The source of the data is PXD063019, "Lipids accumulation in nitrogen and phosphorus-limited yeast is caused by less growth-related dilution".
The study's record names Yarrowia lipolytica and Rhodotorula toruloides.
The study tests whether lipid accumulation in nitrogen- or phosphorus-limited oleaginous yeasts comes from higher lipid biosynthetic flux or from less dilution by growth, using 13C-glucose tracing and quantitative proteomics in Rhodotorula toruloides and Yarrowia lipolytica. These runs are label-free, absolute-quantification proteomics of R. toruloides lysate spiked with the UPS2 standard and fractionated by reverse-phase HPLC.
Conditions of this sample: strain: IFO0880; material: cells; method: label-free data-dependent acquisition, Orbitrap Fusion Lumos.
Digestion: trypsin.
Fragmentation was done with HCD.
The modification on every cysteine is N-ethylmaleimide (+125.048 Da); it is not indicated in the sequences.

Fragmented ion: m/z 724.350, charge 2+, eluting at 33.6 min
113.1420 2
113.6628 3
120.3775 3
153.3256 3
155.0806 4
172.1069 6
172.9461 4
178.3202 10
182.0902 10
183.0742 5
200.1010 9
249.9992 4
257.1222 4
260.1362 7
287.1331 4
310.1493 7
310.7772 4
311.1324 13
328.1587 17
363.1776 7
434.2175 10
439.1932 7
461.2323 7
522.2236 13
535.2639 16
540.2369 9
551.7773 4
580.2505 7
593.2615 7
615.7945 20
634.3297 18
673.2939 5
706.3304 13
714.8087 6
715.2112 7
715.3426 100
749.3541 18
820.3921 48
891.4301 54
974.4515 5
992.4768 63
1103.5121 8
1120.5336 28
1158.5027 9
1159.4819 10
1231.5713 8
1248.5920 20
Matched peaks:
172.1069 a2
182.0902 b2-H2O
183.0742 b2-NH3
200.1010 b2
257.1222 internal-QQ
310.1493 b3-H2O
311.1324 b3-NH3
328.1587 b3
363.1776 y3
434.2175 y4
439.1932 b4-NH3
535.2639 y5
540.2369 b5-NH3
615.7945 y12-H2O++
634.3297 y6
715.3426 p-H2O++
749.3541 y7
820.3921 y8
891.4301 y9
992.4768 y10
1103.5121 y11-NH3
1120.5336 y11
1231.5713 y12-NH3
1248.5920 y12
Call: QAQQTAADVTAGMR
Est. probability: 0.99
Alternatives: -
Mods: none | Calculated monoisotopic mass: 1446.6885 Da | Matched intensity: 78% | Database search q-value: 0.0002 | Protein: Proteophosphoglycan ppg4 (FGENESH: predicted gene_12.115, A0A0K3CKA1) | Location: 728-741 | Organism: Rhodotorula toruloides | Residues the ladder does not order: Q1-A2, G12-R14